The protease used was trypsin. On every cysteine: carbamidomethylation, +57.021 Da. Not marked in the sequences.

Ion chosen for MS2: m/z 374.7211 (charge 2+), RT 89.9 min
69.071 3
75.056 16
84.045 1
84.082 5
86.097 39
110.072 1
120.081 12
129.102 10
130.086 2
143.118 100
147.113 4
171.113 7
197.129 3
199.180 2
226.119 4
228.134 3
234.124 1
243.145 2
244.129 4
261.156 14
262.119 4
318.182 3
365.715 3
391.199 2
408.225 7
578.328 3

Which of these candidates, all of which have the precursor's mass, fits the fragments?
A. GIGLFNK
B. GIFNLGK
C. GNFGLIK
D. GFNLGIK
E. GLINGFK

The answer is GIGLFNK, option A. Matched b and y ion counts: 6 for A, 4 for B, 1 for C, 1 for D and 3 for E.

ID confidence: 99%
Fragment annotation: 147.113 y1; 261.156 y2; 408.225 y3; 578.328 y5; 171.113 b2; 228.134 b3; 129.102 y1-H2O; 130.086 y1-NH3; 243.145 y2-H2O; 244.129 y2-NH3; 391.199 y3-NH3; 143.118 a2; 365.715 p-H2O++; 234.124 internal FN-CO; 262.119 internal FN; 318.182 internal GLF; 84.082 Imm-K-NH3; 86.097 Imm-L/I; 120.081 Imm-F